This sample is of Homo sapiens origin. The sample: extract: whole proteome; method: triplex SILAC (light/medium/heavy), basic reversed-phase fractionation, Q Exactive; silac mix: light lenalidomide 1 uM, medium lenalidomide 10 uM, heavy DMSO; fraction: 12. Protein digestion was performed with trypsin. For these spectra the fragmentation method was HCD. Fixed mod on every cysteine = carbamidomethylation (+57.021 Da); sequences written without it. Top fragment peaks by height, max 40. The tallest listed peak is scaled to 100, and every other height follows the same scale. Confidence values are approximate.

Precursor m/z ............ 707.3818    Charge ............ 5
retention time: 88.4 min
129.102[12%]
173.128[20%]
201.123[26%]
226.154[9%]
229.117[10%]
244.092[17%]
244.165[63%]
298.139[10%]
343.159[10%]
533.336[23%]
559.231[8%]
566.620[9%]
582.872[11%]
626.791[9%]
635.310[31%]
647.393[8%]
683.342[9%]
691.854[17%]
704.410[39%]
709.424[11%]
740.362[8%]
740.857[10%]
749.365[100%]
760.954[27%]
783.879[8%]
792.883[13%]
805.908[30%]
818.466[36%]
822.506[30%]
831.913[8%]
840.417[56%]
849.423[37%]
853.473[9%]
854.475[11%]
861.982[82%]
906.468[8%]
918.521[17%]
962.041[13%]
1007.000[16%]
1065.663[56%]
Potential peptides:
  GGNLRDKLDGNELDLSLSDLNEVPVKELAALPK, probability 0.90
Calculated monoisotopic mass: 3531.8784 Da
Explained intensity: 89%
Taxon: Homo sapiens
Neutral mass: 3531.873 Da
Order not shown by the fragments: G1-L8, D9-E12, P24-L31, P32-K33
Peak labels:
129.102[12%] y1-18
173.128[20%] internal-LS-28
201.123[26%] internal-LS
226.154[9%] y2-18
229.117[10%] internal-LD
244.092[17%] internal-NE
244.165[63%] y2
298.139[10%] ?
343.159[10%] internal-DLN
533.336[23%] y10^2+
559.231[8%] ?
566.620[9%] b16^3+
582.872[11%] y11^2+
626.791[9%] ?
635.310[31%] b12^2+
647.393[8%] y12^2+
683.342[9%] b13-17^2+
691.854[17%] b13^2+
704.410[39%] y13^2+
709.424[11%] ?
740.362[8%] b14-18^2+
740.857[10%] b14-17^2+
749.365[100%] b14^2+
760.954[27%] y14^2+
783.879[8%] ?
792.883[13%] ?
805.908[30%] b15^2+
818.466[36%] y15^2+
822.506[30%] ?
831.913[8%] ?
840.417[56%] b16-18^2+
849.423[37%] b16^2+
853.473[9%] y16-17^2+
854.475[11%] b8
861.982[82%] y16^2+
906.468[8%] ?
918.521[17%] y17^2+
962.041[13%] y18^2+
1007.000[16%] b19^2+
1065.663[56%] y10